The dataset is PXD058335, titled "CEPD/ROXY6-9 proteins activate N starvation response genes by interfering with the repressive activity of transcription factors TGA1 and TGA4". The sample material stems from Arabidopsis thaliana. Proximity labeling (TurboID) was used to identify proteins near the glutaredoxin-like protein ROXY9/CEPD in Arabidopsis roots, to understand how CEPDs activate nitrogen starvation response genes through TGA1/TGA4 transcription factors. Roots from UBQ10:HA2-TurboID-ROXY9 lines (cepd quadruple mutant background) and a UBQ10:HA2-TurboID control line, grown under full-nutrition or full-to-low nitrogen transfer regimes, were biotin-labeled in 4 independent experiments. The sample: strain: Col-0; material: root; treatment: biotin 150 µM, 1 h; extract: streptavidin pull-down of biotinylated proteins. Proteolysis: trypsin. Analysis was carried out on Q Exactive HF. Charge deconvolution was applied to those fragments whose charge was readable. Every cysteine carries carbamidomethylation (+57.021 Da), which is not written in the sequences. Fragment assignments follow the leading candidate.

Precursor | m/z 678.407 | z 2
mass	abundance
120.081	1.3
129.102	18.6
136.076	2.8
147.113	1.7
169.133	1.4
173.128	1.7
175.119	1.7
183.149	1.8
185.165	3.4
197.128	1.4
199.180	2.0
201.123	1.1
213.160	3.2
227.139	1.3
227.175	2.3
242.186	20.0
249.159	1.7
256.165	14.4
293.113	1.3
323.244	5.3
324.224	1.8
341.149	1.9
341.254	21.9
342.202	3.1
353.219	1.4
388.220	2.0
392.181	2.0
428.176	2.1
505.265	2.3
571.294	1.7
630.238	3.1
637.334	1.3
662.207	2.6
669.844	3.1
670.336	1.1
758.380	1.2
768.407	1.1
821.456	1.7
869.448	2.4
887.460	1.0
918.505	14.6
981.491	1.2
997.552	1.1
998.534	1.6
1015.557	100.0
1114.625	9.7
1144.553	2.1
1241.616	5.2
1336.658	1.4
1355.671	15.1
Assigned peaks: 120.081 -> imm(F) | 129.102 -> y1-18 | 147.113 -> y1 | 169.133 -> internal VP-28 | 197.128 -> internal VP | 242.186 -> b2 | 323.244 -> b3-18 | 341.254 -> b3 | 637.334 -> y5 | 821.456 -> y7 | 918.505 -> y8 | 997.552 -> y9-18 | 998.534 -> y9-17 | 1015.557 -> y9 | 1114.625 -> y10
Proposed peptide: LKVPPALNQFTK, 99%
Modified residues: none
Molecular formula: C64H106N16O16
Bonds covered: 6 of 11
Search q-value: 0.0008
Order not fixed by the main ion series: L1-K2, A6-L7, N8-T11